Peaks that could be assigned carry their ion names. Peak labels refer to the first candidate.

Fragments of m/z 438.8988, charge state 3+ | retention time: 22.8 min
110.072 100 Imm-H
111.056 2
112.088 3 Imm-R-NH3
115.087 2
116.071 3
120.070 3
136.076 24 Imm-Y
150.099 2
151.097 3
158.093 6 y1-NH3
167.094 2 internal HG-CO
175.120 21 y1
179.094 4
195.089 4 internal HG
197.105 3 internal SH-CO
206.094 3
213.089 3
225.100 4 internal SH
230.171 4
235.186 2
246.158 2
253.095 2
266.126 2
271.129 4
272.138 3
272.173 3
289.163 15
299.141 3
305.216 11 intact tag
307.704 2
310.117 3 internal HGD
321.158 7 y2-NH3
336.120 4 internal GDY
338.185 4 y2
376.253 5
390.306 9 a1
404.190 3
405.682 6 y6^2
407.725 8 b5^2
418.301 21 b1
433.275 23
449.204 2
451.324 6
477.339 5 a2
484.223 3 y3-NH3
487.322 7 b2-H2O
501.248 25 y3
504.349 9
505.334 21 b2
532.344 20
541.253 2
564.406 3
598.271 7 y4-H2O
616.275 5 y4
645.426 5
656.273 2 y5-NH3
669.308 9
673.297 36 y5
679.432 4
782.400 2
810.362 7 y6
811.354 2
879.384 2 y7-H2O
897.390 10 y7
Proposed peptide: (+304.21)-LSHGDYYR (very strong, 99%)
Bonds covered: 7 of 7
Protein match: Brefeldin A-inhibited guanine nucleotide-exchange protein 3 (Arfgef3, Q3UGY8)
Location: 744-751
Taxon: Mus musculus
Measured neutral mass: 1313.675 Da
Order not fixed by the main ion series: none
Probable second peptide in the scan: (+304.21)-AGVLAGHDNR, 3+, precursor 438.58. Ions: y2 at 289.16, y3 at 404.19, b2 at 433.28, b3 at 532.34, y4 at 541.25, b4 at 645.43, y6 at 669.31, y7 at 782.40

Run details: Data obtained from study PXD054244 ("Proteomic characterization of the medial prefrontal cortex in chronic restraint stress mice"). Organism(s): Mus musculus. Recorded for this sample: material: medial prefrontal cortex. The protein sample was treated with trypsin for digestion. Measured on Orbitrap Fusion Lumos.